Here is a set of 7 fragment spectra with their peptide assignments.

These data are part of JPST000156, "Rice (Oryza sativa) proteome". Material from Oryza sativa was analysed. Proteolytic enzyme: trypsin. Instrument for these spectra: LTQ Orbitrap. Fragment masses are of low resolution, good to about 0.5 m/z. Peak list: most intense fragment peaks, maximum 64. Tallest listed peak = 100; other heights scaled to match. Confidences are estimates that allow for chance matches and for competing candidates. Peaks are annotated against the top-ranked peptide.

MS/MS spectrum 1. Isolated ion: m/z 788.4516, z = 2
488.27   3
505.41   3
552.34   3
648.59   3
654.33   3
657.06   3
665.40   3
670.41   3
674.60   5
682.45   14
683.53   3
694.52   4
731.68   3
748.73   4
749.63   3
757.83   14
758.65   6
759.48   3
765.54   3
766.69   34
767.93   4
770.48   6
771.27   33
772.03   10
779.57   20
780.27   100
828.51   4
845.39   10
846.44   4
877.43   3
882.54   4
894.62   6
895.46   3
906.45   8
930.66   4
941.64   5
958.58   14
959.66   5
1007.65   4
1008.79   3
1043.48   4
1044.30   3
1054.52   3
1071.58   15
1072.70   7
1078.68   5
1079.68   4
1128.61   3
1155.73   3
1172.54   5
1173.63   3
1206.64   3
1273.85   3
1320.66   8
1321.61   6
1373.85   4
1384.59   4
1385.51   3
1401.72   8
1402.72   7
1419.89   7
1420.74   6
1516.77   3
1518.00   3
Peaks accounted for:
  505.41 y_5
  1007.65 y_9
  1078.68 y_10 +A
  1206.64 y_11 +Q
  1320.66 y_12 +N
  1419.89 y_13 +V
  682.45 b_6
  845.39 b_7 +Y
  958.58 b_8 +L
  1071.58 b_9 +L
  1172.54 b_10 +T
  1273.85 b_11 +T
  488.27 y_5-NH3
  877.43 y_8-NH3
  552.34 b_5-NH3
  665.40 b_6-NH3
  828.51 b_7-NH3
  1054.52 b_9-NH3
  1155.73 b_10-NH3
  654.33 a_6
  779.57 p-H2O(2+)
  780.27 p-NH3(2+)
  683.53 b_6+i
  846.44 b_7+i
  959.66 b_8+i
  1008.79 y_9+i
  1072.70 b_9+i
  1079.68 y_10+i
  1173.63 b_10+i
  1321.61 y_12+i
  1420.74 y_13+i
Interpretation: RVNQAIYLLTTGAR
Confidence: secure, 99%
Competing matches: -
Mods: none
Formula: C69H118N22O20
Precursor error: -0.4 ppm
Explained intensity: 56%
Neutral mass: 1574.889 Da

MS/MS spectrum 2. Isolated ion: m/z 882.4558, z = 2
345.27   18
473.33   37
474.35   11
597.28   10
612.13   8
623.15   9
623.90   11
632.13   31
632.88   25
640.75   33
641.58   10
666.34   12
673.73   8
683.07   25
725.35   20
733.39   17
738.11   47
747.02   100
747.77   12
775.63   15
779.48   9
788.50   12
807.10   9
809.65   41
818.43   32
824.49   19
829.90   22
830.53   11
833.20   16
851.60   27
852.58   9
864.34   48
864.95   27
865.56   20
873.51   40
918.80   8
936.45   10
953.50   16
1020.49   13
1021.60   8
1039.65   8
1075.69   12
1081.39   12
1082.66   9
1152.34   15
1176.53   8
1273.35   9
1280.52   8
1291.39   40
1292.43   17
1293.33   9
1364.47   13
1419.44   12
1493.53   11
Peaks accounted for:
  473.33 y_4
  725.35 y_6 +HD
  824.49 y_7 +V
  953.50 y_8 +E
  1081.39 y_9 +Q
  1152.34 y_10 +A
  1280.52 y_11 +Q
  640.75 y_11(2+)
  747.02 y_13(2+) +PD
  833.20 y_15(2+) +AT
  612.13 b_6
  683.07 b_7 +A
  1039.65 b_10 +QEV
  1176.53 b_11 +H
  1291.39 b_12 +D
  809.65 b_15(2+) +GLR
  936.45 y_8-NH3
  738.11 y_13-H2O(2+)
  666.34 b_7-NH3
  873.51 p-H2O(2+)
  474.35 y_4+i
  1292.43 b_12+i
Interpretation: VATPDQAQEVHDGLRK
Confidence: secure, 99%
Competing matches: -
Mods: none
Formula: C74H122N24O26
Precursor error: +0.5 ppm
Explained intensity: 52%
Neutral mass: 1762.897 Da

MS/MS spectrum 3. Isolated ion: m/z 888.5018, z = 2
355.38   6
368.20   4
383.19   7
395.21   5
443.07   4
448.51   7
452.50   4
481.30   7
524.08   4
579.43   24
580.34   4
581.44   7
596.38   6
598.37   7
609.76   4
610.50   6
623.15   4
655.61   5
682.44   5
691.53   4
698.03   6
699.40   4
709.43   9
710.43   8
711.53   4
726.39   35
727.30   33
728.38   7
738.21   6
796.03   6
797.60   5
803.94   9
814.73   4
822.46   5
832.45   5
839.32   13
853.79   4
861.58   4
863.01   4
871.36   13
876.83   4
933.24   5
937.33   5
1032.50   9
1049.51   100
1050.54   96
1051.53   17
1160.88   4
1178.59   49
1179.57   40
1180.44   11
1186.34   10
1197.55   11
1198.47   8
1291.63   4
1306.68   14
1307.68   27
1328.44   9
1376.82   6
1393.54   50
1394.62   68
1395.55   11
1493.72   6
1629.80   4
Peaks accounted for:
  579.43 y_5
  726.39 y_6 +F
  839.32 y_7 +L
  1049.51 y_9 +PL
  1178.59 y_10 +E
  1306.68 y_11 +Q
  1393.54 y_12 +S
  803.94 y_14(2+) +LV
  383.19 b_4
  598.37 b_6 +SQ
  937.33 b_9 +EPL
  1197.55 b_11 +LF
  1328.44 b_12 +M
  1629.80 b_15 +TSI
  822.46 y_7-NH3
  709.43 b_7-H2O
  699.40 a_7
  1032.50 b_10-H2O or y_9-NH3
  1179.57 y_10+i
  1198.47 b_11+i
Interpretation: IGLVSQEPLLFMTSIK
Confidence: secure, 99%
Competing matches: -
Mods: none
Formula: C82H138N18O23S
Precursor error: -0.7 ppm
Explained intensity: 47%
Neutral mass: 1774.989 Da

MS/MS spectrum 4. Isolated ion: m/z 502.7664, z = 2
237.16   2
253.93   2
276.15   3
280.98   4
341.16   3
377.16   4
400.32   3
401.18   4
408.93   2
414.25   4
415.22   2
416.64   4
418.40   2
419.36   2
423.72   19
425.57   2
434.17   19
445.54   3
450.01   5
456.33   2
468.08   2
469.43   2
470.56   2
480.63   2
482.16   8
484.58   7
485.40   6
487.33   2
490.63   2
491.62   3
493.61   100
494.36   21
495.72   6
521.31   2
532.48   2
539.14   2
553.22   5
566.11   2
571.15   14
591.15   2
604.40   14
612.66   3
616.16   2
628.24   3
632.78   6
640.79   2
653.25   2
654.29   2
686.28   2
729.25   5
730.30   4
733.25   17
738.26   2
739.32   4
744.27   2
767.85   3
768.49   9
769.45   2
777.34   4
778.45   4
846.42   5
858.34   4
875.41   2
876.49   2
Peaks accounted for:
  276.15 y_2 +EK
  377.16 y_3 +T
  434.17 y_4 +G
  604.40 y_6 +VA
  733.25 y_7 +E
  846.42 y_8 +I
  423.72 y_8(2+)
  401.18 b_4
  571.15 b_6 +VA
  628.24 b_7 +G
  729.25 b_8 +T
  858.34 b_9 +E
  482.16 b_5-H2O
  553.22 b_6-H2O
  493.61 p-H2O(2+)
Interpretation: GTIEVAGTEK
Confidence: secure, 99%
Competing matches: -
Mods: none
Formula: C42H73N11O17
Precursor error: -0.3 ppm
Explained intensity: 57%
Neutral mass: 1003.518 Da

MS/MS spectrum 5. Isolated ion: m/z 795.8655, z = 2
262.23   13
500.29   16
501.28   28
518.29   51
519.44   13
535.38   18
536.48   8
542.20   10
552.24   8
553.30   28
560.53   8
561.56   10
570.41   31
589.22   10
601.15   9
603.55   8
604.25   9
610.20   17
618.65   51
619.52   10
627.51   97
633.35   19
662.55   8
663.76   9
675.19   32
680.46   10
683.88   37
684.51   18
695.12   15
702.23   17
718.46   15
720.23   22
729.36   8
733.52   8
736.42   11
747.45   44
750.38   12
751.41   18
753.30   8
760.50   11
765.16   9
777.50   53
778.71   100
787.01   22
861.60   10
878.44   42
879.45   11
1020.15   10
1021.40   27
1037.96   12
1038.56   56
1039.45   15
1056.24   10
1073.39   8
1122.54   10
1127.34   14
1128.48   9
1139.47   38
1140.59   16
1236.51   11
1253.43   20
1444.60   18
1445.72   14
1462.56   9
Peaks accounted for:
  262.23 y_2 +DK
  518.29 y_4 +QK
  633.35 y_5 +D
  747.45 y_6 +N
  878.44 y_7 +M
  1038.56 y_8 +C[Carbamidomethyl]
  1139.47 y_9 +T
  570.41 y_9(2+)
  1253.43 y_10 +N
  627.51 y_10(2+)
  683.88 y_11(2+) +I
  553.30 b_5
  1073.39 b_9
  1444.60 b_12 +QKD
  500.29 y_4-H2O
  501.28 y_4-NH3
  729.36 y_6-H2O
  1021.40 y_8-NH3
  1236.51 y_10-NH3
  535.38 b_5-H2O
  787.01 p-H2O(2+)
  519.44 y_4+i
  536.48 b_5-H2O+i
  879.45 y_7+i
  1039.45 y_8+i
  1140.59 y_9+i
  1445.72 b_12+i
Interpretation: [Gln->pyro-Glu]-QIINTC[Carbamidomethyl]MNDQKDK
Confidence: secure, 99%
Competing matches: -
Mods: cyclisation to pyroglutamate on the N-terminus and carbamidomethylation on C6
Formula: C64H107N19O24S2
Precursor error: -0.8 ppm
Explained intensity: 54%
Neutral mass: 1589.716 Da

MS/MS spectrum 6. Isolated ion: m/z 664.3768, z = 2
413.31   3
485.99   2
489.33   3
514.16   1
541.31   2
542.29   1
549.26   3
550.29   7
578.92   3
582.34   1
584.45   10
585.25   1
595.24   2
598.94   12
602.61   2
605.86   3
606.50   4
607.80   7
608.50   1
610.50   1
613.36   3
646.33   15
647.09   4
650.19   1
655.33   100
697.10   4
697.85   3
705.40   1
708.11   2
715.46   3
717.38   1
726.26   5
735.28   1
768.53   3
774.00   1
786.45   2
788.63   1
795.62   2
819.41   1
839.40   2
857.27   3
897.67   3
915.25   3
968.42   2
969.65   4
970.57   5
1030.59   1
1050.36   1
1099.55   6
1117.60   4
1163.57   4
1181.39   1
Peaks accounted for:
  489.33 y_4
  715.46 y_6 +LL
  786.45 y_7 +A
  1117.60 y_10 +SDE
  607.80 y_11(2+) +P
  413.31 b_4
  613.36 b_6 +EA
  726.26 b_7 +L
  839.40 b_8 +L
  584.45 y_5-H2O
  768.53 y_7-H2O
  897.67 y_8-H2O
  1099.55 y_10-H2O
  598.94 y_11-H2O(2+)
  1163.57 b_11-H2O
  655.33 p-H2O(2+)
Interpretation: LPSDEALLTQIK
Confidence: secure, 99%
Competing matches: -
Mods: none
Formula: C59H102N14O20
Precursor error: -0.3 ppm
Explained intensity: 64%
Neutral mass: 1326.739 Da

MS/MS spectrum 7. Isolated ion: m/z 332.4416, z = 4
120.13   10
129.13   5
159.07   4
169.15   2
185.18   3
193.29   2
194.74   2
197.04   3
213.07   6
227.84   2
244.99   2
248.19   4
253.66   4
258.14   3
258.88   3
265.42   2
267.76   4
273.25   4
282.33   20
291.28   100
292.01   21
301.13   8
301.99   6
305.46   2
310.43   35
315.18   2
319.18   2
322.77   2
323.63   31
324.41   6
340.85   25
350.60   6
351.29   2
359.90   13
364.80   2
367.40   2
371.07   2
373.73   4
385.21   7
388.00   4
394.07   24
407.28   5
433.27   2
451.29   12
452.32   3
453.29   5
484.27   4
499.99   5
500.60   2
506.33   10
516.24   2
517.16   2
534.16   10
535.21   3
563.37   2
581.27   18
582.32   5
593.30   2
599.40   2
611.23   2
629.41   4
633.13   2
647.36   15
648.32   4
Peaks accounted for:
  385.21 y_3 +HTK
  484.27 y_4 +V
  581.27 y_5 +P
  291.28 y_5(2+)
  340.85 y_6(2+) +V
  394.07 y_10(3+)
  534.16 b_4
  647.36 b_5 +I
  282.33 y_5-H2O(2+)
  120.13 imm F
  535.21 b_4+i
  582.32 y_5+i
  648.32 b_5+i
Interpretation: FKEEIVPVHTK
Confidence: secure, 99%
Competing matches: -
Mods: none
Formula: C62H99N15O17
Precursor error: +2.2 ppm
Explained intensity: 48%
Neutral mass: 1325.737 Da